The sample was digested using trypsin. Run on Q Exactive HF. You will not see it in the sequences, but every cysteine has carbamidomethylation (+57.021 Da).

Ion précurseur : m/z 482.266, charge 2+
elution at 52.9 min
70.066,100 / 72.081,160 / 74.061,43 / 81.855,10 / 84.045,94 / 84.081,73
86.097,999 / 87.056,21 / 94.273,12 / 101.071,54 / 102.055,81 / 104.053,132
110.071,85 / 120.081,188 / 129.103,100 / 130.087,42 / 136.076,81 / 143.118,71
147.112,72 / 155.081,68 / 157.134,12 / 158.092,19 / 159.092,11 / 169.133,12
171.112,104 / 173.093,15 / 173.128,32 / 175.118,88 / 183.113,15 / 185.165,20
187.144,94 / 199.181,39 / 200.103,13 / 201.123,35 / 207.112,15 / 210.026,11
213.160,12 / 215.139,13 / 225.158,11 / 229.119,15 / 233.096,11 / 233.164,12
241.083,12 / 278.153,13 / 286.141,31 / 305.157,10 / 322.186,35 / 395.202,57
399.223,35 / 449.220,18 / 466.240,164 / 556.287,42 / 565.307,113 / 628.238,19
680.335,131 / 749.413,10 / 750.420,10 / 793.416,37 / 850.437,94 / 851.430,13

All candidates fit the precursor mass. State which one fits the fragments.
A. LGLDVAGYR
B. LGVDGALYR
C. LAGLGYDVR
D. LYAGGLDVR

Option A, LGLDVAGYR. Matching the b and y ions to the spectrum gives 9 for A, 4 for B, 3 for C and 2 for D.

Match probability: 99%
Peak assignments: 72.081 -> imm. V | 86.097 -> imm. L/I | 136.076 -> imm. Y | 143.118 -> a_2 | 158.092 -> y_1-17 | 171.112 -> b_2 | 175.118 -> y_1 | 201.123 -> internal LD-28 | 229.119 -> internal LD | 286.141 -> internal GLD | 395.202 -> y_3 | 399.223 -> b_4 | 466.240 -> y_4 | 565.307 -> y_5 | 680.335 -> y_6 | 793.416 -> y_7 | 850.437 -> y_8